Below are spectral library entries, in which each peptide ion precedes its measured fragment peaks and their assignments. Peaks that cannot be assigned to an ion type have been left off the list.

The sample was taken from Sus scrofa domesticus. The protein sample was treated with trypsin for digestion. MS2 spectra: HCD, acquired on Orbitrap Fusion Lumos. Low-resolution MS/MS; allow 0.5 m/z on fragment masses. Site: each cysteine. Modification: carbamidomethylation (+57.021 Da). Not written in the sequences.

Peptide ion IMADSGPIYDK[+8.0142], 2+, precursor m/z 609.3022
155.11 [2] "y1"
217.15 [74] "a2"
245.13 [29] "b2"
270.13 [4] "y2"
316.17 [4] "b3"
431.10 [2] "b4"
433.18 [8] "y3"
518.23 [2] "b5"
643.25 [7] "y5"
644.16 [2] "y5 13C"
700.29 [8] "y6"
701.33 [3] "y6 13C"
787.30 [19] "y7"
788.29 [7] "y7 13C"
902.38 [20] "y8"
903.39 [11] "y8 13C"
955.33 [3] "y9-18"
956.34 [3] "y9-17"
973.35 [100] "y9"
974.38 [45] "y9 13C"
1104.36 [23] "y10"
1105.38 [12] "y10 13C"
Confidence in the match: 99%

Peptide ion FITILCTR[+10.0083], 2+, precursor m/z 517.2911
185.09 [2] "y1"
233.13 [67] "a2"
261.17 [14] "b2"
344.18 [5] "b3-18"
362.14 [7] "b3"
363.06 [1] "b3 13C"
429.27 [2] "y3-17"
446.16 [8] "y3"
457.16 [3] "b4-18"
508.17 [7] "p-18^2"
559.19 [29] "y4"
560.22 [5] "y4 13C"
672.33 [16] "y5"
673.28 [3] "y5 13C"
773.36 [100] "y6"
774.35 [27] "y6 13C"
886.35 [3] "y7"
Confidence in the match: 99%

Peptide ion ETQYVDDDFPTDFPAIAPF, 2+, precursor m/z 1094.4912
263.16 [100] "y2"
316.13 [3] "y3-18"
334.22 [24] "y3"
341.18 [6] "b3-18"
359.08 [4] "b3"
504.28 [7] "b4-18"
522.23 [6] "b4"
523.08 [2] "b4 13C"
603.20 [6] "b5-18"
615.22 [10] "y6"
616.25 [4] "y6 13C"
621.18 [7] "b5"
622.19 [3] "b5 13C"
718.26 [2] "b6-18"
736.30 [3] "b6"
762.29 [4] "y7"
851.25 [2] "b7"
948.22 [4] "b8-18"
966.26 [4] "b8"
1075.40 [6] "y10"
1076.50 [4] "y10 13C"
1113.35 [9] "b9"
1114.31 [6] "b9 13C"
1426.42 [4] "b12"
1427.35 [3] "b12 13C"
1555.41 [3] "b13-18"
1573.45 [6] "b13"
1574.46 [6] "b13 13C"
1925.56 [2] "b17"
1926.56 [2] "b17 13C"
Confidence in the match: 99%

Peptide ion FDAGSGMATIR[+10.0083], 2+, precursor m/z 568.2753
185.17 [8] "y1"
235.11 [44] "a2"
263.09 [83] "b2"
298.21 [8] "y2"
334.11 [16] "b3"
364.25 [10] "y7-18^2"
391.19 [9] "b4"
399.05 [12] "y3"
437.10 [11] "y9^2"
470.27 [25] "y4"
559.49 [13] "p-18^2"
601.25 [6] "y5"
658.21 [49] "y6"
659.11 [22] "y6 13C"
666.18 [6] "b7"
745.27 [39] "y7"
746.22 [17] "y7 13C"
802.33 [98] "y8"
803.26 [23] "y8 13C"
873.34 [100] "y9"
874.38 [29] "y9 13C"
988.38 [35] "y10"
989.38 [17] "y10 13C"
Confidence in the match: 99%

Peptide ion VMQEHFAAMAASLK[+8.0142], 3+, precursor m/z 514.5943
155.11 [27] "y1"
203.17 [41] "a2"
231.13 [10] "b2"
426.19 [14] "y4"
470.19 [14] "b4-18"
497.19 [28] "y5"
528.05 [14] "y10^2"
592.38 [10] "y11^2"
647.54 [62] "y12-18^2"
656.40 [39] "y12^2"
699.37 [9] "y7"
722.03 [100] "y13^2"
770.27 [13] "y8"
914.43 [16] "b8"
917.55 [8] "y9"
Confidence in the match: 99%